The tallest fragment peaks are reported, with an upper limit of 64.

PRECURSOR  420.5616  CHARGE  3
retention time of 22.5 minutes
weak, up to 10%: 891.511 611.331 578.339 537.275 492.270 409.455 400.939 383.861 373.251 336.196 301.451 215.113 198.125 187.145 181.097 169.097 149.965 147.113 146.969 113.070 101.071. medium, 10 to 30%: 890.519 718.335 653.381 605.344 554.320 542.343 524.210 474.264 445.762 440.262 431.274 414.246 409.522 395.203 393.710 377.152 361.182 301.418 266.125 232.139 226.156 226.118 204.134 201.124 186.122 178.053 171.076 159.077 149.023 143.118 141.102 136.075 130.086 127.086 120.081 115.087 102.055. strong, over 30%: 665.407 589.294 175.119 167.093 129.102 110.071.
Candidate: GRLSKEDIE(cam)R 0.70
Neutral mass: 1258.663 Da
What each peak is: 102.06 = Imm-E, 175.12 = y(1), 181.10 = y(2)^2, 336.20 = b(6)^2, 361.18 = y(2), 393.71 = b(7)^2, 414.25 = b(4), 474.26 = y(3), 542.34 = b(5), 589.29 = y(4), 653.38 = b(6)-H2O, 718.34 = y(5)

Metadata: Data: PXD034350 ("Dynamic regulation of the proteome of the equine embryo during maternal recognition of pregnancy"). Organism of origin: Equus caballus. Sample details: material: embryo (conceptus). Enzyme: trypsin. Measured on Q Exactive HF (HCD).